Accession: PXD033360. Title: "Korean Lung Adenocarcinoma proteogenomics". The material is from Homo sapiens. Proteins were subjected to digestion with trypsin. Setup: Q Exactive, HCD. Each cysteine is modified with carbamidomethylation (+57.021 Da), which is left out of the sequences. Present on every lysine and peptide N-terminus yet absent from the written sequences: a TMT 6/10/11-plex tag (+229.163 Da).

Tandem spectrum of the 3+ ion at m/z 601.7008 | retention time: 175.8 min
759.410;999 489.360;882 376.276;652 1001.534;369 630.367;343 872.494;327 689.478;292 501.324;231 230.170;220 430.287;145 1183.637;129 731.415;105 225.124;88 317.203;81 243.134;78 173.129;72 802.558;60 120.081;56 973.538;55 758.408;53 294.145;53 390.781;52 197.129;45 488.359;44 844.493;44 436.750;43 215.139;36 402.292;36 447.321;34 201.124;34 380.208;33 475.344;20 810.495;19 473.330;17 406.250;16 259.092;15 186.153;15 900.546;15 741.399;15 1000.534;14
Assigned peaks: y1 = 376.276, y2 = 489.360, y4 = 689.478, y5 = 802.558, b1 = 317.203, b2 = 430.287, b3 = 501.324, b4 = 630.367, b5 = 759.410, b6 = 872.494, b7 = 1001.534, b5-H2O = 741.399, b9-H2O = 1183.637, a2 = 402.292, a3 = 473.330, a5 = 731.415, a6 = 844.493, a7 = 973.538, int. LS-CO = 173.129, int. LS = 201.124, int. EL-CO = 215.139, int. EL-H2O = 225.124, int. EL = 243.134, int. EE = 259.092, whole tag = 230.170
Peptide call: SIAEELELSILK [high]
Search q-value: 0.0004
Species: Homo sapiens